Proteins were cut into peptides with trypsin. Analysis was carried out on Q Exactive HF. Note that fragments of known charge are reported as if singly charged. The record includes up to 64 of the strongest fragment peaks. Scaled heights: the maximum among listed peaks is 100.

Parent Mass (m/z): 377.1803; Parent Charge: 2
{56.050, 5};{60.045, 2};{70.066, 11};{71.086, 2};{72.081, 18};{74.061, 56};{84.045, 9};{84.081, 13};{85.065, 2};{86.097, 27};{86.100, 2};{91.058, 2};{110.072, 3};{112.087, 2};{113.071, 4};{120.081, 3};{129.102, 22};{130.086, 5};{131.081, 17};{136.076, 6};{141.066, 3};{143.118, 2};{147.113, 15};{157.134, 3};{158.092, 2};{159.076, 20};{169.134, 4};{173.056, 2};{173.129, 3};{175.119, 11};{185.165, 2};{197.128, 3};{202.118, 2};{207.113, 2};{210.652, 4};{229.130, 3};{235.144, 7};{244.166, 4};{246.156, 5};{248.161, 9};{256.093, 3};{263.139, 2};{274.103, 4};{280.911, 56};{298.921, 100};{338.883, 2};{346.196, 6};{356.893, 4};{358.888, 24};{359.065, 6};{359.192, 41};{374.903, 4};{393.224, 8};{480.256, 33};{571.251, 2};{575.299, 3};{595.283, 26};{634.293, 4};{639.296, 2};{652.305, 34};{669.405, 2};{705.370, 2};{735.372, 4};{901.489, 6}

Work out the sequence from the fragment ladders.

Precursor (2+) at m/z 377.1803: neutral mass 752.346 Da.

y ions: C-terminus first, starting mass water plus a proton (19.018):
y1 175.119: +156.101 = R
y2 246.156: +71.037 = A
y3 393.224: +147.068 = F
y4 480.256: +87.032 = S
y5 595.283: +115.027 = D
y6 652.305: +57.022 = G
Whole peptide (MH+) minus the last y ion: 101.05 = T

b ladder, starting at 1.007 for a proton, read from the N-terminus:
b2 159.076: +158.069 = a gap consistent with A + S, or G + T
b3 274.103: +115.027 = D

TGDSFAR is the matched peptide, and its calculated mass is 752.345 Da.

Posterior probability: 0.99
Fragment annotation: immonium S (60.045) | a1 (74.061) | immonium R-NH3 (112.087) | immonium F (120.081) | a2 (131.081) | b2-H2O (141.066) | y1-NH3 (158.092) | b2 (159.076) | y1 (175.119) | y2-NH3 (229.130) | y2 (246.156) | b3-H2O (256.093) | b3 (274.103) | y3 (393.224) | y4 (480.256) | y5 (595.283) | y6-H2O (634.293) | y6 (652.305)